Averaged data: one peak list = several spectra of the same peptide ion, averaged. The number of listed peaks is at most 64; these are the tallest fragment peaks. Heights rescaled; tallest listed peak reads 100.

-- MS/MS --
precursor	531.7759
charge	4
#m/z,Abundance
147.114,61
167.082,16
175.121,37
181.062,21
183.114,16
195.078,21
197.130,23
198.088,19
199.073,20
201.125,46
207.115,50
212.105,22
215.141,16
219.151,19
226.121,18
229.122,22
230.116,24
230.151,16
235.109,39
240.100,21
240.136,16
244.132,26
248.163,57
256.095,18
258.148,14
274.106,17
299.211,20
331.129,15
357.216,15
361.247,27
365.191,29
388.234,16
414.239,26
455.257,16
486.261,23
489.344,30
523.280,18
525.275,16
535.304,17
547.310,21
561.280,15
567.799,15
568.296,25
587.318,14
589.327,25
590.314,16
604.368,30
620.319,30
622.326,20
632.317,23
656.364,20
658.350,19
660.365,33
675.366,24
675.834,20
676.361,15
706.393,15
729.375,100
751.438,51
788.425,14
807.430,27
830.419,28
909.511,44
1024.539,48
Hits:
1) (cam)-LKDLETQSQDGTFDKLTK (0.75)
2) LK(cam)DLETQSQDGTFDKLTK (0.20)
Localization is not certain.
Source protein: Small ribosomal subunit protein uS2 (rpsB, P0A7V0)
Location: 114-131
Protein's organism: Escherichia coli
Matched peaks for the first candidate: 147.114 (y1+), 230.151 (y2-H2O+), 248.163 (y2+), 256.095 (internal DGT-H2O), 274.106 (internal DGT), 299.211 (b2+), 331.129 (internal SQD), 357.216 (internal KDL), 361.247 (y3+), 414.239 (b3+), 455.257 (y8++), 486.261 (internal KDLE), 489.344 (y4+), 567.799 (y10-H2O++), 568.296 (y10-NH3++), 604.368 (y5+), 620.319 (y11++), 656.364 (b5+), 675.834 (y12-NH3++), 751.438 (y6+), 909.511 (y8+), 1024.539 (y9+)

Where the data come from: Sample organism: Escherichia coli. Tandem mass spectra were obtained by HCD.